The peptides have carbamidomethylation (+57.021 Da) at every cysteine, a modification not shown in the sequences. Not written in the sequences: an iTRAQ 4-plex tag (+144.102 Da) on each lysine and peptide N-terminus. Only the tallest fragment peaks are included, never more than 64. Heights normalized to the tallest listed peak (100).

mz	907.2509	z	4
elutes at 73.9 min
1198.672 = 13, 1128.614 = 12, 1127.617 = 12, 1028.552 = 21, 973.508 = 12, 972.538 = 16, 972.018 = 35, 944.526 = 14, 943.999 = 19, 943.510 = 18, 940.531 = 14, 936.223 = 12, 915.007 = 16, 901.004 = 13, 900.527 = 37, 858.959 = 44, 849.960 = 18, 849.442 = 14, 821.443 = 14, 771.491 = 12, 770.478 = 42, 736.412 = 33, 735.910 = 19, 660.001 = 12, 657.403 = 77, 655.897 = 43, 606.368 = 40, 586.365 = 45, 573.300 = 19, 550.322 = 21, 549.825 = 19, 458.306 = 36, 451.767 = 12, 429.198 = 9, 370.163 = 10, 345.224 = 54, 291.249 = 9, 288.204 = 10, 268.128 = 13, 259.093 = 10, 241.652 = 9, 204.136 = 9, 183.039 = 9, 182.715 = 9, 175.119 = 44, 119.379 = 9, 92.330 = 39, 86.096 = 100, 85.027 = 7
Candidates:
1. AELDGKPVIVCSTGIGGPSTSIAVEELAQLGIR, 0.99
Molecular formula: C152[13C]6H269N41[15N]2O51S
Theoretical neutral mass: 3624.9640 Da
Mass error: +2.9 ppm
Backbone bonds with an ion: 17 of 32
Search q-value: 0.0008
Neutral mass: 3624.974 Da
Residues whose order the peaks leave open: A1-D4, G5-K6, P7-V8, S12-I15, P18-I22, A23-E26
Assigned peaks:
1198.672 = 13 y11, 1128.614 = 12 unknown, 1127.617 = 12 unknown, 1028.552 = 21 unknown, 973.508 = 12 unknown, 972.538 = 16 unknown, 972.018 = 35 b17++, 944.526 = 14 unknown, 943.999 = 19 unknown, 943.510 = 18 b16++, 940.531 = 14 unknown, 936.223 = 12 unknown, 915.007 = 16 b15++, 901.004 = 13 unknown, 900.527 = 37 unknown, 858.959 = 44 unknown, 849.960 = 18 b14-NH3++, 849.442 = 14 unknown, 821.443 = 14 b13-NH3++, 771.491 = 12 unknown, 770.478 = 42 y7, 736.412 = 33 b11++ isotope, 735.910 = 19 b11++, 660.001 = 12 unknown, 657.403 = 77 y6, 655.897 = 43 b10++, 606.368 = 40 b9++, 586.365 = 45 y5, 573.300 = 19 b4, 550.322 = 21 b8++ isotope, 549.825 = 19 b8++, 458.306 = 36 y4, 451.767 = 12 b6++, 429.198 = 9 int AVEE, 370.163 = 10 unknown, 345.224 = 54 y3, 291.249 = 9 unknown, 288.204 = 10 y2, 268.128 = 13 unknown, 259.093 = 10 int EE, 241.652 = 9 unknown, 204.136 = 9 unknown, 183.039 = 9 unknown, 182.715 = 9 unknown, 175.119 = 44 y1, 119.379 = 9 unknown, 92.330 = 39 unknown, 86.096 = 100 L/I immonium, 85.027 = 7 unknown

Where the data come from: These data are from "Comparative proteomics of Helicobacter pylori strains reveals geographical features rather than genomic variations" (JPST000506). The digestion used trypsin.